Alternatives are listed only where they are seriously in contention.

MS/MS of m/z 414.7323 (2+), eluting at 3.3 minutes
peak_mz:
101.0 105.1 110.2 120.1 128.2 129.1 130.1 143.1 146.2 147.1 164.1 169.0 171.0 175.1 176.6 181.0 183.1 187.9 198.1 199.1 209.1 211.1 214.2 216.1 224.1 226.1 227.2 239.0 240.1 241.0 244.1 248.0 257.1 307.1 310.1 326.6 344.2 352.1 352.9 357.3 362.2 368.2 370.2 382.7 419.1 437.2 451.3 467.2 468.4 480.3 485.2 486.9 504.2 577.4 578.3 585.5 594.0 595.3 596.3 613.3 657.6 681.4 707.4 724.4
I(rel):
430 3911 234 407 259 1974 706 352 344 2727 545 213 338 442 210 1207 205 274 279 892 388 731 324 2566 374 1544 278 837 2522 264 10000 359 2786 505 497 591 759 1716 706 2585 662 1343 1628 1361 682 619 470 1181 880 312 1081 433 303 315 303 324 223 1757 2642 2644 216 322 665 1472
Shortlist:
- SQQQLPK 0.99
Modified residues: none
Formula: C35H61N11O12
Precursor error: -0.1 ppm
Backbone bonds with an ion: 5 of 6
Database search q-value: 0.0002
Order not shown by the fragments: S1-Q2
Marked peaks: 129.1: y1-H2O; 147.1: y1; 198.1: b2-H2O; 199.1: b2-NH3; 216.1: b2; 226.1: y2-H2O; 244.1: y2; 344.2: b3; 357.3: y3; 485.2: y4; 613.3: y5; 724.4: y6-NH3

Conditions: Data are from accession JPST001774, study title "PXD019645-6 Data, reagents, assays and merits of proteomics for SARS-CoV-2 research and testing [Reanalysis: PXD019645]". The sample was digested using trypsin. What were the spectra measured on? Orbitrap Fusion Lumos. Fragments were measured at unit resolution, so match them within 0.5 m/z.